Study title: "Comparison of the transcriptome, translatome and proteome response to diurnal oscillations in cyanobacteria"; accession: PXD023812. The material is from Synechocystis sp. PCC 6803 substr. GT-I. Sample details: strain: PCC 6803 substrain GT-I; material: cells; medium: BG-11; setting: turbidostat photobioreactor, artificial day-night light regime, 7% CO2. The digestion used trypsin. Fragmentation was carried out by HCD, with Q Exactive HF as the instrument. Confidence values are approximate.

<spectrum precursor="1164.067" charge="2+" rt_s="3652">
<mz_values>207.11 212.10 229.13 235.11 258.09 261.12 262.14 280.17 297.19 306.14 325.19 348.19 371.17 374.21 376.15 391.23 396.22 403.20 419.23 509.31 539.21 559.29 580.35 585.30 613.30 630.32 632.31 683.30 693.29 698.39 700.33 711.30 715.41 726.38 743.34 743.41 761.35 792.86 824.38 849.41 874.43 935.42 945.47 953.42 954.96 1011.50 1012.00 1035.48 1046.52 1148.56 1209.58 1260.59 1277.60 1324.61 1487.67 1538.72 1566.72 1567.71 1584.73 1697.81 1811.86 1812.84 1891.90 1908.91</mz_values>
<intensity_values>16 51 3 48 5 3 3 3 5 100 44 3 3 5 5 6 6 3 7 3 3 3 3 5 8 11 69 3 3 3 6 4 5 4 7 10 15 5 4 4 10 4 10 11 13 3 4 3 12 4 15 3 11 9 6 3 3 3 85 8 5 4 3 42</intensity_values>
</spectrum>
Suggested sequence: AYALPNLPYDYTALEPC[+57.0215]IS[+27.9949]K [90%]
Mods: carbamidomethylation on C17 and formylation on S19; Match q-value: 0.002; Order taken from the database: A1-Y2, P16-I18, S19-K20
Explained peaks:
a2+	207.11
internal-PN	212.10
b2+	235.11
internal-PC[+57.0215]	258.09
internal-PY	261.12
y2+	262.14
b3+	306.14
internal-LPN	325.19
internal-YAL	348.19
internal-PC[+57.0215]I	371.17
internal-LPY	374.21
internal-PYD	376.15
a4+	391.23
internal-ALPN	396.22
b4+	419.23
internal-PYDY	539.21
internal-PNLPY	585.30
b6-NH3+	613.30
b6+	630.32
y5+	632.31
internal-PNLPYD	700.33
internal-PYDYTA	711.30
a7+	715.41
b7-NH3+	726.38
y6-H2O+	743.34
b7+	743.41
y6+	761.35
y13++	792.86
y14++	849.41
y7+	874.43
y8+	945.47
y16++	954.96
y17++	1011.50
y17++ isotope	1012.00
y9+	1046.52
y10+	1209.58
y11+	1324.61
y12+	1487.67
y13-H2O+	1566.72
y13-NH3+	1567.71
y13+	1584.73
y14+	1697.81
y15+	1811.86
y16-NH3+	1891.90
y16+	1908.91